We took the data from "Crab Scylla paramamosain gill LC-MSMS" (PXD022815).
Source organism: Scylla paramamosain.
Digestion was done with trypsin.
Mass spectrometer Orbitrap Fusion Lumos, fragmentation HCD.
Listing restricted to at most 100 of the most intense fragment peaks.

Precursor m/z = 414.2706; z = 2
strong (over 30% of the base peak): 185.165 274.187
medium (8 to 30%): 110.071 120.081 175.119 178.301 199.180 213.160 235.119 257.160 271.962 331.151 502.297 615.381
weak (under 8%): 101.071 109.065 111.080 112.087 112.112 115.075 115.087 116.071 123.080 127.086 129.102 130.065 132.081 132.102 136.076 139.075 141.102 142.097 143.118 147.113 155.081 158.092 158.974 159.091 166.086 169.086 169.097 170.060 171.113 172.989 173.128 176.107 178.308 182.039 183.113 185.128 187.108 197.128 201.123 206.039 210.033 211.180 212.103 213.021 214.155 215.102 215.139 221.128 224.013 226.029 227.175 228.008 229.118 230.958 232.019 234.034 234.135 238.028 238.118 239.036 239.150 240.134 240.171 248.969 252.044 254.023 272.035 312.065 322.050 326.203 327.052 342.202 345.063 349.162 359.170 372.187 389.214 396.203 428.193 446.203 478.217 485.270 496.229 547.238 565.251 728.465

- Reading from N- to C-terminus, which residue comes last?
  Arginine, R.

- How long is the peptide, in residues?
  Residue count: 7.

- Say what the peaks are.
  175.119 = y1; 274.187 = y2; 389.214 = y3; 502.297 = y4; 615.381 = y5; 728.465 = y6; 213.160 = b2; 158.092 = y1-NH3; 257.160 = y2-NH3; 372.187 = y3-NH3; 485.270 = y4-NH3; 185.165 = a2; 187.108 = int. DV-CO; 199.180 = int. LL-CO; 201.123 = int. ID-CO; 215.102 = int. DV; 227.175 = int. LL; 229.118 = int. ID; 342.202 = int. LID; 112.087 = R-NH3 immonium

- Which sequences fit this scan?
  VLLIDVR
Confidence in the match: 95%

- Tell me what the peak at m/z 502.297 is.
  The annotation at m/z 502.297 is y4, which stands for the last 4 residues (IDVR), charge 1+.

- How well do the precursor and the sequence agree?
  theoretical_mz=414.2711; error=-1.2 ppm.

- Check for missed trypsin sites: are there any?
  No site was missed.

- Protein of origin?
  Rhodanese domain-containing protein (O3P69_002569, A0AAW0URQ4), residues 266 to 272 (shared; other genes: 1).